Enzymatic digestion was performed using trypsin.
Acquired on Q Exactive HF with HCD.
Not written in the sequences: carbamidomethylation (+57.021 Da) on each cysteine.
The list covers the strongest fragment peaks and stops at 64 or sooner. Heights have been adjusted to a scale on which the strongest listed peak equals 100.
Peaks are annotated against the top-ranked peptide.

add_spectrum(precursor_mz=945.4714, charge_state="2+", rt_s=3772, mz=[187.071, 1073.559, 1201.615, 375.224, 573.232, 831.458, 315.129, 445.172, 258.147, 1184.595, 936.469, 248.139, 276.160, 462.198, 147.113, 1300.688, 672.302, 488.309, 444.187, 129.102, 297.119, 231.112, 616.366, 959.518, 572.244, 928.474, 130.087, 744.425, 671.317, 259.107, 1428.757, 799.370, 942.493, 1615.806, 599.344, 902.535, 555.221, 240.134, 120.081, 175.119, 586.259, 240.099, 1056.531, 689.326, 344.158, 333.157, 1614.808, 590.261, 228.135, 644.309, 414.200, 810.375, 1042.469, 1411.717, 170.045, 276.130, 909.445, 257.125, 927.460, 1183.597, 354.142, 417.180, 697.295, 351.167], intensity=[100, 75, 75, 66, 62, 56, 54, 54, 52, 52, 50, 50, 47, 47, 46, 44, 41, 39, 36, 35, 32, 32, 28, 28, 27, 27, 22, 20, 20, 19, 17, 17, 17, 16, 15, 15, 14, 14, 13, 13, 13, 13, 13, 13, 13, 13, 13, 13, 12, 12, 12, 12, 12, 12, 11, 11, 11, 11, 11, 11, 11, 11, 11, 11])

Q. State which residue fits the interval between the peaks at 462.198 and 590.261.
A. A gap of 128.063 fits glutamine (Q), residue mass 128.059.

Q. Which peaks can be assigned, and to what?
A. y1+ +K 147.113; y2+ +E 276.160; y3+ +V 375.224; y4+ +L 488.309; y5+ +Q 616.366; y6+ +Q 744.425; y7+ +S 831.458; y8+ +Q 959.518; y9+ +N 1073.559; y10+ +Q 1201.615; y11+ +V 1300.688; y12+ +Q 1428.757; b2+ +QF 276.130; b3+ +G 333.157; b4+ +E 462.198; b5+ +Q 590.261; b6+ +V 689.326; b14+ 1614.808; y1-H2O+ 129.102; y1-NH3+ 130.087; y2-H2O+ 258.147; y5-NH3+ 599.344; y8-NH3+ 942.493; y9-NH3+ 1056.531; y10-H2O+ 1183.597; y10-NH3+ 1184.595; y12-NH3+ 1411.717; b2-NH3+ 259.107; b4-H2O+ 444.187; b4-NH3+ 445.172; b5-H2O+ 572.244; b5-NH3+ 573.232; b6-H2O+ 671.317; b6-NH3+ 672.302; b7-H2O+ 799.370; b9-NH3+ 1042.469; a2+ 248.139; p-H2O++ 936.469; int GE 187.071; int QV 228.135; int QQ 257.125; int GEQ-H2O 297.119; int GEQ 315.129; int QSQ 344.158; int GEQV 414.200; imm F 120.081; b14+ iso1 1615.806

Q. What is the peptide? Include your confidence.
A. QFGEQVQNQSQQLVEK
Probability: 0.99

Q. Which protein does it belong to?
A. CXXC-type zinc finger protein 1 (GEV33_012019, A0A8J6H2V5), residues 634 to 649.

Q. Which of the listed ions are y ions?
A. y1, y2, y3, y4, y5, y6, y7, y8, y9, y10, y11 and y12.